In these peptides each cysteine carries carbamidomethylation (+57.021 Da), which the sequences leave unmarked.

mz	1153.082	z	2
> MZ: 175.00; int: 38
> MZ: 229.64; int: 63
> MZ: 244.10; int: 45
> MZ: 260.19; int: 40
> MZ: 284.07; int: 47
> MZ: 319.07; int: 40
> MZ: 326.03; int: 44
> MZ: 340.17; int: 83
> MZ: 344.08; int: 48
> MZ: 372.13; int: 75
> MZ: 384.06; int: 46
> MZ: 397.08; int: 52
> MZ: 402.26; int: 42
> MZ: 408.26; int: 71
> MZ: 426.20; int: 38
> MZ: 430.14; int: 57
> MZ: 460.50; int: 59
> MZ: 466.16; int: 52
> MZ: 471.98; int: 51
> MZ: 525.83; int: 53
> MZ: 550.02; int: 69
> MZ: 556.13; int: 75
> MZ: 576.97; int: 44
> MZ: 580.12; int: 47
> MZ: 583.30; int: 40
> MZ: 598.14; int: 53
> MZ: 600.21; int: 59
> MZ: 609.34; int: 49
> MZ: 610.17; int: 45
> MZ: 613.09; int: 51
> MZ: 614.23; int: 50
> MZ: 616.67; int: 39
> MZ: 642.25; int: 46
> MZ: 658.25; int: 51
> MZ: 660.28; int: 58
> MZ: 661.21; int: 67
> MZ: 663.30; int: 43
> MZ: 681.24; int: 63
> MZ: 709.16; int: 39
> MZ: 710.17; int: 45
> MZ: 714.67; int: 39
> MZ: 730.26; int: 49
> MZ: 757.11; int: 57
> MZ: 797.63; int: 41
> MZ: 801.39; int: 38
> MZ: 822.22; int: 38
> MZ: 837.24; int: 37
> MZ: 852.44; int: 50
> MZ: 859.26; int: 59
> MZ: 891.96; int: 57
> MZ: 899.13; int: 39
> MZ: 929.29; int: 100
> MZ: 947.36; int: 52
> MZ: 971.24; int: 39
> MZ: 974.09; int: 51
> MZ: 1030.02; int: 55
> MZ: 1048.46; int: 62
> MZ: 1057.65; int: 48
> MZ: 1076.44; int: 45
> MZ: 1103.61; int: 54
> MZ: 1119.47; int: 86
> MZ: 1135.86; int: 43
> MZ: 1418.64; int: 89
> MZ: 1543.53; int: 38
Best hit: ASADPFANIADLATGLNLNFNR
How sure: confident, 99%
Other contenders: nothing close
Formula: C101H157N29O33 | Monoisotopic mass: 2304.1499 Da | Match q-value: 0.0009 | Protein: Cyclin-G-associated kinase (aux, Q9VMY8) | Position in protein: 917-938 | Neutral mass: 2304.149 Da
Peaks accounted for: 175.00 -> y1+ | 550.02 -> y4+ | 660.28 -> b7+ | 663.30 -> y5+ | 947.36 -> y8+ | 1048.46 -> y9+ | 1119.47 -> y10+ | 1418.64 -> y13+

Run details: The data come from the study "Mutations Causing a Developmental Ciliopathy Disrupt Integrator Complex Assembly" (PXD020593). Organisms in this study: Drosophila melanogaster and Homo sapiens. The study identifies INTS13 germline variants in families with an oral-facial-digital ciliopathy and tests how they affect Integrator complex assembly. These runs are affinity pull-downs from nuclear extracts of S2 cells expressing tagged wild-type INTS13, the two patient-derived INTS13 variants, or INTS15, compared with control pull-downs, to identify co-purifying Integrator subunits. Cleaved with trypsin. Run on Orbitrap Fusion. Fragment m/z values are accurate only to about 0.5.